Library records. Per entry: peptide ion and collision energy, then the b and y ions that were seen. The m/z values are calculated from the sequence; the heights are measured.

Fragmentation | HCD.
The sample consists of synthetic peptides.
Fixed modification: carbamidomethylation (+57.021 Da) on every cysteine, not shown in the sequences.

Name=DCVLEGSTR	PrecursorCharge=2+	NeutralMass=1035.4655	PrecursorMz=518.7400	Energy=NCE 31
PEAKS
175.119 (rel. 4) <y1>
276.065 (rel. 59) <b2>
276.167 (rel. 2) <y2>
363.199 (rel. 2) <y3>
375.133 (rel. 20) <b3>
420.220 (rel. 40) <y4>
488.217 (rel. 2) <b4>
549.263 (rel. 53) <y5>
662.347 (rel. 100) <y6>
761.415 (rel. 58) <y7>

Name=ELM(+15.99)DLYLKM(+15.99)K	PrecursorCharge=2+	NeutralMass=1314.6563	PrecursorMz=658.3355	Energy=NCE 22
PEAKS
147.113 (rel. 28) <y1>
243.134 (rel. 16) <b2>
294.148 (rel. 56) <y2>
390.169 (rel. 19) <b3>
422.243 (rel. 47) <y3>
505.196 (rel. 27) <b4>
535.327 (rel. 38) <y4>
537.272 (rel. 100) <y8++>
593.814 (rel. 41) <y9++>
618.280 (rel. 25) <b5>
698.391 (rel. 73) <y5>
781.344 (rel. 14) <b6>
811.475 (rel. 53) <y6>
894.428 (rel. 13) <b7>
926.502 (rel. 49) <y7>
1022.523 (rel. 12) <b8>
1073.537 (rel. 32) <y8>
1169.558 (rel. 12) <b9>

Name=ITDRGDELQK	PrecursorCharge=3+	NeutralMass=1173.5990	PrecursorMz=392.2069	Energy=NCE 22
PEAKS
147.113 (rel. 2) <y1>
215.139 (rel. 3) <b2>
423.227 (rel. 2) <y7++>
480.741 (rel. 21) <y8++>
517.298 (rel. 1) <y4>
531.265 (rel. 100) <y9++>
787.358 (rel. 1) <b7>

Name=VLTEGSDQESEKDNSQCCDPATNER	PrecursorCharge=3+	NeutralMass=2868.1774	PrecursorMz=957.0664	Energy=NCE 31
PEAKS
175.119 (rel. 7) <y1>
213.160 (rel. 26) <b2>
304.162 (rel. 3) <y2>
314.207 (rel. 8) <b3>
344.175 (rel. 3) <y6++>
418.204 (rel. 7) <y3>
519.252 (rel. 9) <y4>
561.719 (rel. 2) <y9++>
590.289 (rel. 4) <y5>
687.342 (rel. 100) <y6>
802.369 (rel. 9) <y7>
847.846 (rel. 5) <y14++>
912.368 (rel. 2) <y15++>
955.884 (rel. 6) <y16++>
962.400 (rel. 10) <y8>
1020.405 (rel. 4) <y17++>
1084.434 (rel. 5) <y18++>
1122.430 (rel. 15) <y9>
1141.948 (rel. 3) <y19++>
1185.464 (rel. 4) <y20++>
1213.975 (rel. 13) <y21++>
1250.489 (rel. 3) <y10>
1278.496 (rel. 5) <y22++>
1329.020 (rel. 10) <y23++>
1337.521 (rel. 5) <y11>
1451.564 (rel. 5) <y12>
1566.591 (rel. 5) <y13>
1694.686 (rel. 2) <y14>

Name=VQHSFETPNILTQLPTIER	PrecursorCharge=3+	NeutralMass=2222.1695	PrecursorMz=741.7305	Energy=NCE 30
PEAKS
175.119 (rel. 7) <y1>
228.134 (rel. 2) <b2>
308.177 (rel. 9) <y5++>
365.193 (rel. 8) <b3>
452.225 (rel. 2) <b4>
463.722 (rel. 5) <b8++>
518.293 (rel. 1) <y4>
520.743 (rel. 16) <b9++>
577.285 (rel. 20) <b10++>
599.294 (rel. 6) <b5>
615.346 (rel. 100) <y5>
633.828 (rel. 6) <b11++>
684.351 (rel. 5) <b12++>
829.384 (rel. 25) <b7>
856.489 (rel. 28) <y7>
926.437 (rel. 2) <b8>
957.536 (rel. 69) <y8>
1040.480 (rel. 32) <b9>
1070.620 (rel. 21) <y9>
1153.564 (rel. 17) <b10>
1266.648 (rel. 4) <b11>

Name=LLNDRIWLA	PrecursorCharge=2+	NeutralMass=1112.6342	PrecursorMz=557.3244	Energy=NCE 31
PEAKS
203.139 (rel. 17) <y2>
227.175 (rel. 17) <b2>
306.677 (rel. 2) <b5++>
363.219 (rel. 2) <b6++>
456.259 (rel. 12) <b7++>
512.801 (rel. 9) <b8++>
612.346 (rel. 17) <b5>
658.404 (rel. 6) <y5>
725.430 (rel. 27) <b6>
773.430 (rel. 8) <y6>
887.473 (rel. 100) <y7>
911.510 (rel. 71) <b7>
1000.557 (rel. 20) <y8>
1024.594 (rel. 6) <b8>

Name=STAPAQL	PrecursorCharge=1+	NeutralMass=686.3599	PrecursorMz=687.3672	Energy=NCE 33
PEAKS
260.124 (rel. 3) <b3>
260.160 (rel. 39) <y2>
331.198 (rel. 12) <y3>
357.177 (rel. 6) <b4>
428.250 (rel. 100) <y4>
499.287 (rel. 16) <y5>
556.273 (rel. 2) <b6>

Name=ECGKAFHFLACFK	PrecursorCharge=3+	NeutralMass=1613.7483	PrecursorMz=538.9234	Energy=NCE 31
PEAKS
147.113 (rel. 27) <y1>
290.081 (rel. 8) <b2>
294.181 (rel. 30) <y2>
415.684 (rel. 4) <b7++>
454.212 (rel. 27) <y3>
461.734 (rel. 33) <y7++>
525.249 (rel. 66) <y4>
535.268 (rel. 10) <y8++>
570.787 (rel. 33) <y9++>
634.834 (rel. 13) <y10++>
638.333 (rel. 90) <y5>
663.345 (rel. 68) <y11++>
743.360 (rel. 16) <y12++>
785.401 (rel. 100) <y6>
830.361 (rel. 6) <b7>
922.460 (rel. 19) <y7>
1069.529 (rel. 5) <y8>
1140.566 (rel. 7) <y9>

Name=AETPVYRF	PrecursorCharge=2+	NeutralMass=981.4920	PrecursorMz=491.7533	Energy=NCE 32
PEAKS
166.086 (rel. 3) <y1>
201.087 (rel. 49) <b2>
302.135 (rel. 9) <b3>
322.187 (rel. 4) <y2>
341.190 (rel. 52) <y5++>
391.713 (rel. 8) <y6++>
485.251 (rel. 25) <y3>
584.319 (rel. 29) <y4>
681.372 (rel. 100) <y5>
782.420 (rel. 30) <y6>

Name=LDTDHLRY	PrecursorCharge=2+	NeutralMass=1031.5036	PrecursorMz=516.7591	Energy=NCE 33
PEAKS
182.081 (rel. 100) <y1>
229.118 (rel. 32) <b2>
294.666 (rel. 26) <y4++>
338.182 (rel. 13) <y2>
352.180 (rel. 13) <y5++>
402.704 (rel. 44) <y6++>
426.222 (rel. 17) <b7++>
451.266 (rel. 25) <y3>
460.217 (rel. 56) <y7++>
582.252 (rel. 6) <b5>
588.325 (rel. 56) <y4>
703.352 (rel. 39) <y5>
804.400 (rel. 64) <y6>
851.437 (rel. 19) <b7>
919.427 (rel. 95) <y7>